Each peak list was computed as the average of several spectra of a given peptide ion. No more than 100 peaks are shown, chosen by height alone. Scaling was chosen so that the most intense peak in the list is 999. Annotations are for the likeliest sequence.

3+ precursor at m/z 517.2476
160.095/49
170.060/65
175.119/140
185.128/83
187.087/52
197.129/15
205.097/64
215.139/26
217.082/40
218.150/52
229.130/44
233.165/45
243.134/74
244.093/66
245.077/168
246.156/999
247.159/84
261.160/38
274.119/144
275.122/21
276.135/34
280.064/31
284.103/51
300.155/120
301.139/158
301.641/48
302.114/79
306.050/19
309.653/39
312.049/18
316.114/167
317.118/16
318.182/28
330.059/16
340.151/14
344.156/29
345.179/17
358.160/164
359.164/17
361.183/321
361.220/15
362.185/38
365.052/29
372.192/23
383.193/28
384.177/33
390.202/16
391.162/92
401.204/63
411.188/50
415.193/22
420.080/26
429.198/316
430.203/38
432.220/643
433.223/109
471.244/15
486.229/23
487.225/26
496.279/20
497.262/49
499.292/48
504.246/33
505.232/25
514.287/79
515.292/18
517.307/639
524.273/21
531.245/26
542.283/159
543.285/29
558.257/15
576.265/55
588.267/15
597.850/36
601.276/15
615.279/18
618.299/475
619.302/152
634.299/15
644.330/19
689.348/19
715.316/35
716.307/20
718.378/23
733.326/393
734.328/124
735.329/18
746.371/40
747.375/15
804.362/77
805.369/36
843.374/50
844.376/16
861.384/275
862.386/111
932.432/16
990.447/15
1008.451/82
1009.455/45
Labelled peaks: 175.119 -> y(1) +R, 246.156 -> y(2) +A, 361.183 -> y(3) +D, 432.220 -> y(4) +A, 618.299 -> y(5) +W, 309.653 -> y(5)(2+), 733.326 -> y(6) +D, 804.362 -> y(7) +A, 861.384 -> y(8) +G, 1008.451 -> y(9) +F, 185.128 -> b(2) +IA, 300.155 -> b(3) +D, 429.198 -> b(4) +E, 542.283 -> b(5) +L, 689.348 -> b(6) +F, 746.371 -> b(7) +G, 932.432 -> b(9) +AD, 229.130 -> y(2)-17, 344.156 -> y(3)-17, 415.193 -> y(4)-17, 601.276 -> y(5)-17, 301.139 -> y(5)-17(2+), 715.316 -> y(6)-18, 358.160 -> y(6)-18(2+), 843.374 -> y(8)-18, 990.447 -> y(9)-18, 411.188 -> b(4)-18, 524.273 -> b(5)-18, 401.204 -> a(4), 514.287 -> a(5), 718.378 -> a(7), 205.097 -> int. FG, 215.139 -> int. EL-28, 217.082 -> int. DE-28, 233.165 -> int. LF-28, 243.134 -> int. EL, 244.093 -> int. GAD, 245.077 -> int. DE, 261.160 -> int. LF, 274.119 -> int. DW-28, 276.135 -> int. FGA, 302.114 -> int. DW, 316.114 -> int. ADE, 318.182 -> int. LFG, 372.192 -> int. ELF-18, 390.202 -> int. ELF, 391.162 -> int. FGAD, 505.232 -> int. DELF, 247.159 -> y(2) 13C, 275.122 -> int. DW-28 13C, 301.641 -> y(5)-17(2+) 13C, 317.118 -> int. ADE 13C, 362.185 -> y(3) 13C, 430.203 -> b(4) 13C, 433.223 -> y(4) 13C, 515.292 -> a(5) 13C, 543.285 -> b(5) 13C, 619.302 -> y(5) 13C, 734.328 -> y(6) 13C, 735.329 -> y(6) 13C2, 747.375 -> b(7) 13C, 805.369 -> y(7) 13C, 844.376 -> y(8)-18 13C, 862.386 -> y(8) 13C, 1009.455 -> y(9) 13C
Proposed peptide: IADELFGADWADAR
How sure: 99%
Formula: C69H100N18O23
Intensity explained: 81%
Bond coverage: 12 of 13
From protein: Deoxyribose-phosphate aldolase (deoC, P0A6L0)
Position in protein: 218-231
Species: Escherichia coli

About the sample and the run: Organism: Escherichia coli. Fragmentation by HCD.